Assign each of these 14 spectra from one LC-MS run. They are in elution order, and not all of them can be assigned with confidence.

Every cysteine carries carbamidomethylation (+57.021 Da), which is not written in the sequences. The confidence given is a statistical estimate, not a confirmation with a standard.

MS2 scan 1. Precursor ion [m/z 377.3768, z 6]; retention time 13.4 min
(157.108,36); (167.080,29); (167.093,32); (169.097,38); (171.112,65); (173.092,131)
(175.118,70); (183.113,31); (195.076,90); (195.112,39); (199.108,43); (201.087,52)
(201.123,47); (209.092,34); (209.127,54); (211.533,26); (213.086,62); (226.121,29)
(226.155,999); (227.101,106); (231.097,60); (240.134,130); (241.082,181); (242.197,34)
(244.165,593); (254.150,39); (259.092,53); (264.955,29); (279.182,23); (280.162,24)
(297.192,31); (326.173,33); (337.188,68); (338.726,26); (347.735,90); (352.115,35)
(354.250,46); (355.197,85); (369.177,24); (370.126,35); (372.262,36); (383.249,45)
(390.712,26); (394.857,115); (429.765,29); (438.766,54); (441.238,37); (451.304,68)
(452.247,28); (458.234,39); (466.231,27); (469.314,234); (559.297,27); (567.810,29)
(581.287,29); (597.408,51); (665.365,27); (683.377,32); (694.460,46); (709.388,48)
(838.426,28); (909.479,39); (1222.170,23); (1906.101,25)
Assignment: VAEKPKEPEVEEEAPKPKPK
Confidence: 90%
Interpreted peaks: 226.155: y2-H2O | 244.165: y2 | 469.314: y4 | 347.735: y6^2 | 355.197: int. EKP | 451.304: y4-H2O | 337.188: int. EKP-H2O | 171.112: b2 | 438.766: y8-H2O^2 | 597.408: y5 | 354.250: y3-H2O | 694.460: y6 | 383.249: y7^2 | 254.150: b5-H2O^2 | 157.108: y4^3 | 372.262: y3 | 326.173: int. PEV | 297.192: int. APK | 567.810: y10-H2O^2 | 452.247: int. PKEP

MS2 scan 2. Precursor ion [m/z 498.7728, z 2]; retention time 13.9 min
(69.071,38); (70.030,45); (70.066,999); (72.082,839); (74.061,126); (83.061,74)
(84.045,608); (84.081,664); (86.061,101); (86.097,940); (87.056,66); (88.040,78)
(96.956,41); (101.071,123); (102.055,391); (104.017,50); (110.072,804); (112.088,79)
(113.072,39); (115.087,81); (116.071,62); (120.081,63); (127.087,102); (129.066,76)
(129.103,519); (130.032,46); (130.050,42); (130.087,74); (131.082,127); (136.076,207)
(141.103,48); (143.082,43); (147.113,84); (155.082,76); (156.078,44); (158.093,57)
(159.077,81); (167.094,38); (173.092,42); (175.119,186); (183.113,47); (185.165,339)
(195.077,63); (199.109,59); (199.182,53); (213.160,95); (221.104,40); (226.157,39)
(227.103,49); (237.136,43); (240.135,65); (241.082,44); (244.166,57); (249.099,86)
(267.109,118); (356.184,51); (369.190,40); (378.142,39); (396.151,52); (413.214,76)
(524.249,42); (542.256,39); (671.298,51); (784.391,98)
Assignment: VLLEEHEK
Confidence: 98%
Interpreted peaks: 86.097: immonium L/I | 72.082: immonium V | 110.072: immonium H | 84.081: immonium K-NH3 | 84.045: immonium E-H2O | 129.103: y1-H2O | 102.055: immonium E | 185.165: a2 | 784.391: y6 | 213.160: b2 | 147.113: y1 | 413.214: y3 | 130.087: y1-NH3 | 396.151: int. EEH | 671.298: y5 | 524.249: y4-H2O | 542.256: y4 | 378.142: int. EEH-H2O

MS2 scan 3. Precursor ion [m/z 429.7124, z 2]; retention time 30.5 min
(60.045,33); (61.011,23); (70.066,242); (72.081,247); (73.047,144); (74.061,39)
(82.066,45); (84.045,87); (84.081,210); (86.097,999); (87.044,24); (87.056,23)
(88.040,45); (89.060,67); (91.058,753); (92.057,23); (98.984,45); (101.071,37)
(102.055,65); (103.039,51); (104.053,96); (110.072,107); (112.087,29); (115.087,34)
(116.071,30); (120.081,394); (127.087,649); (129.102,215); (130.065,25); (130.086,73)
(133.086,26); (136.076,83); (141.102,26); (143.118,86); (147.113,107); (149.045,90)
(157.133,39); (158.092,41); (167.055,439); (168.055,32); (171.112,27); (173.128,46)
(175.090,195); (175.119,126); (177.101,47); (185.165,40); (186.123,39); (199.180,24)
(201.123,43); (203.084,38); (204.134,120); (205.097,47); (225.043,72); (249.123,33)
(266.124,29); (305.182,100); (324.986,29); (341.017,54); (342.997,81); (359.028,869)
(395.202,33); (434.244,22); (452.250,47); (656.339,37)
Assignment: AMGFFTGK
Confidence: 98%
Interpreted peaks: 120.081: immonium F | 129.102: y1-H2O | 84.081: immonium K-NH3 | 175.090: a2 | 204.134: y2 | 147.113: y1 | 305.182: y3 | 104.053: immonium M | 130.086: y1-NH3 | 452.250: y4 | 74.061: immonium T | 186.123: y2-H2O | 203.084: b2 | 656.339: y6 | 434.244: y4-H2O

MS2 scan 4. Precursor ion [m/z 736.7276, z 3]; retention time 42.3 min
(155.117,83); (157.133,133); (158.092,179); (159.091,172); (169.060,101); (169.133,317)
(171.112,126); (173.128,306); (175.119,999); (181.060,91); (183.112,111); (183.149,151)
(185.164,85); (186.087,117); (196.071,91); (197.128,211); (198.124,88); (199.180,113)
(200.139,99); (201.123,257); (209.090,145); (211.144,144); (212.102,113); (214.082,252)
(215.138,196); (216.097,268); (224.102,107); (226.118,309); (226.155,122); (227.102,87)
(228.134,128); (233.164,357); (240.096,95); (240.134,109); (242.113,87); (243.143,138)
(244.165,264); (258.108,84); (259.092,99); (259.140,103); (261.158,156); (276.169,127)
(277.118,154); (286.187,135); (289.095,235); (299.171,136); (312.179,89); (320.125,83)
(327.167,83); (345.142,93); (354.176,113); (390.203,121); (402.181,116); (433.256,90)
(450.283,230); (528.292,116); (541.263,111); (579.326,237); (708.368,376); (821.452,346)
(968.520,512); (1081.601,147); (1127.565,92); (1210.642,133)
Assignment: GSSLNKPVSQEIFIEEFKR
Confidence: 90%
Interpreted peaks: 175.119: y1 | 968.520: y7 | 708.368: y5 | 821.452: y6 | 214.082: b3-H2O | 579.326: y4 | 450.283: y3 | 158.092: y1-NH3 | 1081.601: y8 | 286.187: y2-NH3 | 1210.642: y9 | 390.203: int. EIF | 541.263: int. PVSQE | 345.142: int. SQE | 1127.565: b11 | 433.256: y3-NH3 | 327.167: b4-H2O

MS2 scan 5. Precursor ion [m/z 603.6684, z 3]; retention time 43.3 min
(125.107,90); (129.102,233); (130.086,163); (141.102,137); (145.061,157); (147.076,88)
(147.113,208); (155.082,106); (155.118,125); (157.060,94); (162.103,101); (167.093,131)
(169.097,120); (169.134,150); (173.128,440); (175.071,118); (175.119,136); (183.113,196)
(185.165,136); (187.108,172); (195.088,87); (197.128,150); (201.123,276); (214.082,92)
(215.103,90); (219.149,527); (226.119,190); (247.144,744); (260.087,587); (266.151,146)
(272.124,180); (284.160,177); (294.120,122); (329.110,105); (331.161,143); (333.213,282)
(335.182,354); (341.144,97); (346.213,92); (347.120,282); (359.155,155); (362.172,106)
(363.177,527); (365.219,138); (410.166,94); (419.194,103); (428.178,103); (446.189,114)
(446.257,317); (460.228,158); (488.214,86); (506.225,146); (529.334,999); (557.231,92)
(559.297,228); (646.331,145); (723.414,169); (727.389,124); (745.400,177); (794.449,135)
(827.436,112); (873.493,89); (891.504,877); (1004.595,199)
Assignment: LSSGDVFVIPAGHPVSVK
Confidence: 90%
Interpreted peaks: 529.334: y5 | 891.504: y9 | 260.087: int. SGD | 363.177: int. PAGH | 173.128: a2 | 446.257: y9^2 | 333.213: y3 | 347.120: int. SSGD | 201.123: b2 | 129.102: y1-H2O | 559.297: int. PAGHPV | 147.113: y1 | 1004.595: y10 | 183.113: b2-H2O | 226.119: int. PAG | 272.124: int. GDV | 284.160: int. PVS | 723.414: y7 | 130.086: y1-NH3 | 460.228: int. PAGHP | 359.155: int. SGDV | 266.151: int. PVS-H2O | 794.449: y8 | 362.172: int. DVF | 419.194: int. GDVF | 346.213: int. VFV | 873.493: y9-H2O

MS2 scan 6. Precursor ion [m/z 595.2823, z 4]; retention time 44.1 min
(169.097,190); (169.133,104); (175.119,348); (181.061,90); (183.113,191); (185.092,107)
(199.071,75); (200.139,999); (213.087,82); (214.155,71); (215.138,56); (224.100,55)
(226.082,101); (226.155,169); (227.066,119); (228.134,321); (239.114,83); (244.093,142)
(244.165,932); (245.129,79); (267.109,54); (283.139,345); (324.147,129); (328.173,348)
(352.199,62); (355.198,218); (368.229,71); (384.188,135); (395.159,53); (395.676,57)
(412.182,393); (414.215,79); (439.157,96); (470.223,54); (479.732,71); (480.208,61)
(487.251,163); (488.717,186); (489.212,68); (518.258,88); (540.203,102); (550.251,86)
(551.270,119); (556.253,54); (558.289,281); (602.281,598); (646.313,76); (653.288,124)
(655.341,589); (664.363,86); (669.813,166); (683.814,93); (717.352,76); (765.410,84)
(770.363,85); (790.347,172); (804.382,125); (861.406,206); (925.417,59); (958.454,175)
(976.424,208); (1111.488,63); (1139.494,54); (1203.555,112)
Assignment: NIWHLTHEGDYLEDPANEPK
Confidence: 99%
Interpreted peaks: 200.139: a2 | 244.165: y2 | 602.281: b10^2 | 655.341: y6 | 412.182: int. PANE | 328.173: y6^2 | 283.139: int. PAN | 228.134: b2 | 558.289: y5 | 355.198: y3-H2O | 169.097: int. PA | 226.155: y2-H2O | 487.251: y4 | 244.093: int. NE | 324.147: int. WH | 551.270: b4 | 1203.555: b10 | 185.092: int. DP-CO | 226.082: int. NE-H2O | 439.157: int. HEGD | 683.814: b11^2 | 664.363: b5 | 770.363: y7 | 765.410: b6 | 239.114: int. TH | 213.087: int. DP | 414.215: b3 | 352.199: int. HLT | 215.138: int. LT | 267.109: int. HE | 470.223: y4-NH3

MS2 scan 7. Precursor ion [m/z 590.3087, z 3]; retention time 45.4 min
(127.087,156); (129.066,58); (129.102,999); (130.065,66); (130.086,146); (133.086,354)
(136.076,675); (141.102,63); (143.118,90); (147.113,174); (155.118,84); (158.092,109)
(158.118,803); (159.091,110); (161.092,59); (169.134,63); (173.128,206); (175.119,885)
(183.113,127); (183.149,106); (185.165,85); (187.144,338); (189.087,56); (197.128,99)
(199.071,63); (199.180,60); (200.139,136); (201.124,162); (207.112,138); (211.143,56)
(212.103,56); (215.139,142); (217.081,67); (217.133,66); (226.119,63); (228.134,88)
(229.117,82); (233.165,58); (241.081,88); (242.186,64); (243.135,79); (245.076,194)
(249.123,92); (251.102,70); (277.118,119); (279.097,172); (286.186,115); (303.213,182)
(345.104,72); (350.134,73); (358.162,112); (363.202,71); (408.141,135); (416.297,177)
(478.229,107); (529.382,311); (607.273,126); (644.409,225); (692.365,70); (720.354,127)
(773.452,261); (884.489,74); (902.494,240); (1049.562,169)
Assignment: KAYDELFEEDLLKR
Confidence: 99%
Interpreted peaks: 175.119: y1 | 136.076: immonium Y | 529.382: y4 | 773.452: y6 | 902.494: y7 | 644.409: y5 | 303.213: y2 | 416.297: y3 | 1049.562: y8 | 200.139: b2 | 408.141: int. YDE | 720.354: b6 | 183.113: b2-NH3 | 607.273: b5 | 286.186: y2-NH3 | 358.162: int. DEL | 158.092: y1-NH3 | 478.229: b4 | 884.489: y7-H2O | 350.134: int. AYD | 363.202: b3 | 692.365: a6

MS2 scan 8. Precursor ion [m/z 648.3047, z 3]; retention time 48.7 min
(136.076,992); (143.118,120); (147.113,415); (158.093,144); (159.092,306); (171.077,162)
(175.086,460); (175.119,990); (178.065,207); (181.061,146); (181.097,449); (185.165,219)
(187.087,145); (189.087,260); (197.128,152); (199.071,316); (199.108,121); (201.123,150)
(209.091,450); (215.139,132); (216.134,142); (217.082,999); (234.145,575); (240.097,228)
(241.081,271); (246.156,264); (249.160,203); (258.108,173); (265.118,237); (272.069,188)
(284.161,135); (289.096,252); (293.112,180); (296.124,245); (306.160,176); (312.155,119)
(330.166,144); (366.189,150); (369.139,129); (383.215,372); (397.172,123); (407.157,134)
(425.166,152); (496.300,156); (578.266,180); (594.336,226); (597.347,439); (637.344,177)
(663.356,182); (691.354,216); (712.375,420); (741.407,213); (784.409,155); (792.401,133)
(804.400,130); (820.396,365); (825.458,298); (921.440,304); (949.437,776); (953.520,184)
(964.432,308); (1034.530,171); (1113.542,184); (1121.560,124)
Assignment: (-17.03)-QPSELYECQLDTIHAR
Confidence: 99%
Interpreted peaks: 136.076: immonium Y | 175.119: y1 | 209.091: b2 | 181.097: a2 | 597.347: y5 | 712.375: y6 | 383.215: y3 | 825.458: y7 | 246.156: y2 | 296.124: b3 | 1113.542: y9 | 953.520: y8 | 496.300: y4 | 425.166: b4 | 366.189: y3-NH3 | 158.093: y1-NH3 | 330.166: int. SEL | 407.157: b4-H2O | 397.172: a4 | 312.155: int. SEL-H2O

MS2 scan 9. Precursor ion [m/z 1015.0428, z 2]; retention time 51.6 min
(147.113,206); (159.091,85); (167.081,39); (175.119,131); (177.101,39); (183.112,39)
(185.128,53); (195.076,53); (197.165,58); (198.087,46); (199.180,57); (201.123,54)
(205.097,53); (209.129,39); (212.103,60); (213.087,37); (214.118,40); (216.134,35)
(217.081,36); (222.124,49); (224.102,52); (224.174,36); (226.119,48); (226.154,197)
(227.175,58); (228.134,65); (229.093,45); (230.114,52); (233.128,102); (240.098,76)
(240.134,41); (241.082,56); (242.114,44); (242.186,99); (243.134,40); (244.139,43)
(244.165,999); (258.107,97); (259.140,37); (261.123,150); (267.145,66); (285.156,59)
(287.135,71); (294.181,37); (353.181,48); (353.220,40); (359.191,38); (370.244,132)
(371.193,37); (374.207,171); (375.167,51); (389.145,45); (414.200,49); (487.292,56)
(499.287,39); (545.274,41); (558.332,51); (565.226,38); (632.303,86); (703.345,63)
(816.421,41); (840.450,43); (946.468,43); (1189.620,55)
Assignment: IKQELNNPYLLASWDPK
Confidence: 99%
Interpreted peaks: 244.165: y2 | 147.113: y1 | 226.154: y2-H2O | 374.207: int. PYL | 261.123: int. PY | 370.244: b3 | 233.128: int. PY-CO | 242.186: b2 | 258.107: int. QE | 632.303: y5 | 159.091: immonium W | 240.098: int. QE-H2O | 228.134: int. LN | 703.345: y6 | 212.103: int. NP | 227.175: int. LL | 199.180: int. LL-CO | 487.292: int. PYLL | 1189.620: y10 | 185.128: int. LA | 230.114: int. QE-CO | 375.167: int. NPY | 353.181: int. QEL-H2O | 229.093: int. NN | 389.145: int. SWD | 840.450: b7 | 816.421: y7 | 545.274: y4 | 353.220: b3-NH3 | 243.134: int. EL | 499.287: b4 | 359.191: y3 | 371.193: int. QEL | 213.087: int. DP | 224.174: b2-H2O

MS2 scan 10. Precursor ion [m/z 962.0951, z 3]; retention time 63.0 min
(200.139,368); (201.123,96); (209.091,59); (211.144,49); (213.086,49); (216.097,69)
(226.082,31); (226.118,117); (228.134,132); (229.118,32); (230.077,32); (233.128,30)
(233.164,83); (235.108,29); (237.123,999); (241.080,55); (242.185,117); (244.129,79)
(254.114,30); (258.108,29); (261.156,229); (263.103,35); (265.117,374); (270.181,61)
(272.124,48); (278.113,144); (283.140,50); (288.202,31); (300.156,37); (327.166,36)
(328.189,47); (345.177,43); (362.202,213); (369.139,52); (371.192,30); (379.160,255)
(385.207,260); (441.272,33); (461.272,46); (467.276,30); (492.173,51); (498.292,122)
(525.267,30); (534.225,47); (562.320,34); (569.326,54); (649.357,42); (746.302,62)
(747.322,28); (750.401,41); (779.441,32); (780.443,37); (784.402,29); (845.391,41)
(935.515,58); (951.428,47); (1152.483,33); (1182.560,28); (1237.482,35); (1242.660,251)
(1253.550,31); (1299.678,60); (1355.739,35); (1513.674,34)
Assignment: TYNIFDNDPDFRDDYGWTSTVTNK
Confidence: 90%
Interpreted peaks: 237.123: a2 | 265.117: b2 | 200.139: int. NI-CO | 379.160: b3 | 261.156: y2 | 362.202: y3 | 278.113: int. YN | 228.134: int. NI | 201.123: int. TV | 244.129: y2-NH3 | 216.097: int. TN | 492.173: int. FDND | 213.086: int. DP | 534.225: int. DFRD | 951.428: y16^2 | 461.272: y4 | 345.177: y3-NH3 | 649.357: y6 | 750.401: y7 | 845.391: y14^2 | 263.103: int. FD | 562.320: y5 | 230.077: int. DN | 1253.550: y21^2 | 235.108: int. FD-CO

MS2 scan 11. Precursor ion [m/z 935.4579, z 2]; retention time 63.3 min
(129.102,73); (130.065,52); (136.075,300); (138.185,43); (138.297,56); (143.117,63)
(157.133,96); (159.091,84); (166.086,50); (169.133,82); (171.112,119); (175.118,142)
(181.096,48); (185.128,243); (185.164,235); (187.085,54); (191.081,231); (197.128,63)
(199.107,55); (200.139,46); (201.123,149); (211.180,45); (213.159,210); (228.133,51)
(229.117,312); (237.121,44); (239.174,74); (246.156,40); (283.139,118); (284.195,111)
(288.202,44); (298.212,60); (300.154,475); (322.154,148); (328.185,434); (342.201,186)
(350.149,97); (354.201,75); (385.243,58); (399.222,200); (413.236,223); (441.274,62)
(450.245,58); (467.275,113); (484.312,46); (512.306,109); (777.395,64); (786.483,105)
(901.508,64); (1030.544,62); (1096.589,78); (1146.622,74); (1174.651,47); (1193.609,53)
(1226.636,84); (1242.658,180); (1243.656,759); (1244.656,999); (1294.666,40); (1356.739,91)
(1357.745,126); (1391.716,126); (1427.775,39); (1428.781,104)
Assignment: YWEPTYEDSLNLIAR
Confidence: 90%
Interpreted peaks: 136.075: immonium Y | 322.154: a2 | 175.118: y1 | 1391.716: y12 | 786.483: y7 | 350.149: b2 | 159.091: immonium W | 901.508: y8 | 1030.544: y9 | 1193.609: y10 | 1294.666: y11 | 246.156: y2

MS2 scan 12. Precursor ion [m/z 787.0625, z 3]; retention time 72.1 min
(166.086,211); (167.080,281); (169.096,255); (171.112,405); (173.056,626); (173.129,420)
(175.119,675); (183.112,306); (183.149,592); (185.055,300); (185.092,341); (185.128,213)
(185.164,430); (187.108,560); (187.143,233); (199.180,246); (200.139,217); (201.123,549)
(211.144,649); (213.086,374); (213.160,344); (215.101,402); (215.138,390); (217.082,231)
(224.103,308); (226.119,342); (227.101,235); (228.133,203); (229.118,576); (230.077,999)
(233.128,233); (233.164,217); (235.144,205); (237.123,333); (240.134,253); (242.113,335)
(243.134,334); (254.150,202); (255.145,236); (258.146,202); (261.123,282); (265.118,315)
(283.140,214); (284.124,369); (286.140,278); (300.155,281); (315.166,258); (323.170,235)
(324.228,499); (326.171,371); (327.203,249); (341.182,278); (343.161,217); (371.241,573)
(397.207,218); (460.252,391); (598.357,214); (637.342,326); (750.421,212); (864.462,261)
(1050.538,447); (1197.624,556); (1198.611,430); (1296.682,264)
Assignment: DGGIDVIETYVFWNLHEPVR
Confidence: 50%
Other possibilities: DGGLDVIETYVFWNLHEPVR (50%)
Interpreted peaks, taking the likeliest candidate: 230.077: b3 | 175.119: y1 | 173.056: b2 | 371.241: y3 | 1197.624: y9 | 1050.538: y8 | 326.171: int. EPV | 637.342: y5 | 286.140: int. GID | 1296.682: y10 | 864.462: y7 | 315.166: a4 | 343.161: b4 | 750.421: y6 | 228.133: int. GGI

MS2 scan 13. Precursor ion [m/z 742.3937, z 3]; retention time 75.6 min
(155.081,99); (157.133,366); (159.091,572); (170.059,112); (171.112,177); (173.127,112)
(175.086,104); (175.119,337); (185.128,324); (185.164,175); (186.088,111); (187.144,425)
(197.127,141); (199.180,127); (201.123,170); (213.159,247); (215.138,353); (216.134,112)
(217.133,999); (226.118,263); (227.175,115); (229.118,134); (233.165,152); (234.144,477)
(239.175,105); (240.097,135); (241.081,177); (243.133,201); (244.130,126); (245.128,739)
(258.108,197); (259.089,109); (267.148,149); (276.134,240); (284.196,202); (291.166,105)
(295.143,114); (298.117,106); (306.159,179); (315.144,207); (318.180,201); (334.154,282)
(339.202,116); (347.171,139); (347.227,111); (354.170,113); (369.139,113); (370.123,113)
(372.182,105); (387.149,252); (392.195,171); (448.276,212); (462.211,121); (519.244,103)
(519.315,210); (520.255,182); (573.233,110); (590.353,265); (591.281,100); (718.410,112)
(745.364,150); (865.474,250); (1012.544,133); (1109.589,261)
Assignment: GIFWQEEIIPFFQAATLSK
Confidence: 99%
Interpreted peaks: 159.091: immonium W | 234.144: y2 | 590.353: y6 | 226.118: int. AAT-H2O | 1109.589: y10 | 387.149: int. QEE | 865.474: y8 | 448.276: y4 | 519.315: y5 | 318.180: b3 | 520.255: int. PFFQ | 171.112: b2 | 392.195: int. PFF | 347.171: int. FQA | 1012.544: y9 | 244.130: int. AAT | 462.211: int. FWQ | 369.139: int. QEE-H2O | 718.410: y7 | 216.134: y2-H2O | 347.227: y3 | 573.233: int. WQEE

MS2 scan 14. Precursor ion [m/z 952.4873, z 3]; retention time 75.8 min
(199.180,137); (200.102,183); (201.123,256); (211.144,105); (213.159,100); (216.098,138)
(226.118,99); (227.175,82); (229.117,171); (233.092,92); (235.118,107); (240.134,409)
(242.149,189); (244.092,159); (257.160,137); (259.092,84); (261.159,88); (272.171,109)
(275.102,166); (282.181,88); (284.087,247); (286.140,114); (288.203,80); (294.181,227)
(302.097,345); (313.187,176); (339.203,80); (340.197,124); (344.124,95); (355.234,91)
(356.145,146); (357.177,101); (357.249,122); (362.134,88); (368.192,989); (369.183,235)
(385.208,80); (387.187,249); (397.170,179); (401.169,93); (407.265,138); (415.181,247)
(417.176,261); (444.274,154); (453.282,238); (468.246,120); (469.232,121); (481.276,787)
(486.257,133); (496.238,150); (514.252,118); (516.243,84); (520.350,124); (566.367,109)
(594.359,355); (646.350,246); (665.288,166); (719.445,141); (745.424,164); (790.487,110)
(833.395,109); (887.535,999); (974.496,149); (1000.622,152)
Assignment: EGDLVYGVTNWEEYSLIPAAQIIFK
Confidence: 90%
Interpreted peaks: 887.535: y8 | 368.192: int. PAAQ | 481.276: int. PAAQI | 240.134: int. PAA | 594.359: int. PAAQII | 302.097: b3 | 387.187: a4 | 284.087: b3-H2O | 415.181: b4 | 294.181: y2 | 397.170: b4-H2O | 313.187: int. AQI | 444.274: y8^2 | 1000.622: y9 | 496.238: b5-H2O | 719.445: y6 | 407.265: y3 | 486.257: a5 | 520.350: y4 | 514.252: b5 | 286.140: int. GDL | 790.487: y7 | 833.395: b8 | 355.234: int. QII | 282.181: int. IPA | 385.208: int. GDLV

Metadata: Digested with trypsin. Frag. method: HCD.